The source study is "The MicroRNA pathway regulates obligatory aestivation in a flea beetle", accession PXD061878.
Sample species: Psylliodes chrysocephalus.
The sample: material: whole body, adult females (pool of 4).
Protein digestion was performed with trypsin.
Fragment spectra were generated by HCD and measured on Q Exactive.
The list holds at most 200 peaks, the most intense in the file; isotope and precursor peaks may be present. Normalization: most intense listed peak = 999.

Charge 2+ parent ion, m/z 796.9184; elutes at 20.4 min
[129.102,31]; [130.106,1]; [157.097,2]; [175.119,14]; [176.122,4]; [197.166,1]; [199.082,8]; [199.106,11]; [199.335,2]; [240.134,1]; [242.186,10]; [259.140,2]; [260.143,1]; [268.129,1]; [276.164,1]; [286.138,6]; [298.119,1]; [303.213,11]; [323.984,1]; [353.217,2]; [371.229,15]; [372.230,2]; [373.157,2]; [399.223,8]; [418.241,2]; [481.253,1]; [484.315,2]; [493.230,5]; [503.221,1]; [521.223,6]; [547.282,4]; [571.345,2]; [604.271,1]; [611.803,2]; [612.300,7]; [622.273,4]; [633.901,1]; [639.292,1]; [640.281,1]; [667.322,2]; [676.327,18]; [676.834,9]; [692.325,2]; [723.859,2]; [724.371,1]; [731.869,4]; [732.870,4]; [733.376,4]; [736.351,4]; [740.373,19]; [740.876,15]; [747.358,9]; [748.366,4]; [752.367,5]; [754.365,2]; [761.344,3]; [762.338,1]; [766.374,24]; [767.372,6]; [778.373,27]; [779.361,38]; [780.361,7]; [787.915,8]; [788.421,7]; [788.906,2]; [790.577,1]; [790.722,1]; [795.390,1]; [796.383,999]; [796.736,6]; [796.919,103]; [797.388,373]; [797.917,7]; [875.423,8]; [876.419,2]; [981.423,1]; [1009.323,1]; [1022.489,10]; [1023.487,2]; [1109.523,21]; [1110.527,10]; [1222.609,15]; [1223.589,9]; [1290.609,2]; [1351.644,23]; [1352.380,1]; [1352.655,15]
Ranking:
1) IKELSFQAEEDRK, probability 0.99
Calculated mass: 1591.8206 Da
Bond coverage: 12 of 12
Source protein: Myosin heavy chain, muscle (PSYICH_LOCUS1747, A0A9P0CBR1)
Location: 1844-1856
Organism: Psylliodes chrysocephalus
Measured neutral mass: 1591.822 Da
Residues whose order the peaks leave open: none
Peak labels: y2 = 303.21, y3 = 418.24, y4 = 547.28, y5 = 676.33, y6 = 747.36, y7 = 875.42, y8 = 1022.49, y9 = 1109.52, y10 = 1222.61, y10++ = 611.80, y11 = 1351.64, y12++ = 740.37, b2 = 242.19, b3 = 371.23, b4 = 484.32, b5 = 571.35, b11 = 1290.61, b12++ = 723.86, y1-H2O = 129.10, y11-H2O++ = 667.32, y12-NH3++ = 731.87, b3-H2O = 353.22, prec-H2O++ = 787.92, prec++ = 796.92, y1-H2O isotope = 130.11, b3 isotope = 372.23, y12++ isotope = 740.88, y6 isotope = 748.37, prec-H2O++ isotope = 788.42, y7 isotope = 876.42, y8 isotope = 1023.49, y9 isotope = 1110.53, y11 isotope = 1352.66